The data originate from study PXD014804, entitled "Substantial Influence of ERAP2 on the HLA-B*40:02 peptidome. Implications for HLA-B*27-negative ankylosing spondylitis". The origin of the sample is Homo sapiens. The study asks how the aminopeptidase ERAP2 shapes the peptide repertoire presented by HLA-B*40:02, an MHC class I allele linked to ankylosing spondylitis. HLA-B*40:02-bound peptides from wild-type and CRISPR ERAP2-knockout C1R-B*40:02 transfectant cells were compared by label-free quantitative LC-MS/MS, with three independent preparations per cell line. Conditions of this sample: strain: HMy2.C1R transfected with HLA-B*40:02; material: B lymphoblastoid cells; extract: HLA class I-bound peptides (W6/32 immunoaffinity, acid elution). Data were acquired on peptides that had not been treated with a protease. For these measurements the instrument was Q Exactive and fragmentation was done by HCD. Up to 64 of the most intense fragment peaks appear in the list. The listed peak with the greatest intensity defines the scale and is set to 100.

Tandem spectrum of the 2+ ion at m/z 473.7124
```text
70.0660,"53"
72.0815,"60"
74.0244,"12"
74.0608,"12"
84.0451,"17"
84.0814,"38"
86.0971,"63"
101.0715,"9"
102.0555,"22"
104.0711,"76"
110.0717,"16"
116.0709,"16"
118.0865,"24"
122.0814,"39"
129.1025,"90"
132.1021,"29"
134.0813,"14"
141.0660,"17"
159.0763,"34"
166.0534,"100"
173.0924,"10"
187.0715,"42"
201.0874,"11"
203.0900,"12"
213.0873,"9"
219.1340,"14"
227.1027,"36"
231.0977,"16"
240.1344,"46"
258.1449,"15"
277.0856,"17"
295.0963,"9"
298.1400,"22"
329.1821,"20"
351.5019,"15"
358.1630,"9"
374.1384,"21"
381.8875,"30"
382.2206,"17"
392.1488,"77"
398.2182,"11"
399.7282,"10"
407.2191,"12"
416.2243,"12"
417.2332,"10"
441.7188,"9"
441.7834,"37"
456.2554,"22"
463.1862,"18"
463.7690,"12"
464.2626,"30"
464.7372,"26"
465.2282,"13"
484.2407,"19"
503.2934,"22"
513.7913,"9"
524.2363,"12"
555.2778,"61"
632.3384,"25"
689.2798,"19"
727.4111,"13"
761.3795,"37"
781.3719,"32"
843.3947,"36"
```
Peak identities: 166.0534 -> y1; 295.0963 -> y2; 392.1488 -> y3; 463.1862 -> y4; 689.2798 -> y6; 258.1449 -> b2; 484.2407 -> b4; 555.2778 -> b5; 781.3719 -> b7; 231.0977 -> y2-CH4SO; 277.0856 -> y2-H2O; 374.1384 -> y3-H2O; 240.1344 -> b2-H2O; 298.1400 -> internal PEA; 524.2363 -> internal PEAPE; 70.0660 -> immonium P; 84.0451 -> immonium E-H2O; 84.0814 -> immonium K-NH3; 102.0555 -> immonium E
Match: KEPEAPEM[Oxidation], 0.99
Chemical formula: C39H63N9O16S | Monoisotopic mass: 945.4113 Da | Mass error: -1.2 ppm | Matched intensity: 36% | Bond coverage: 5 of 7 | Protein match: Septin-9 (SEPTIN9, Q9UHD8) | Observed mass: 945.410 Da | Residues whose order the peaks leave open: K1-E2, P3-E4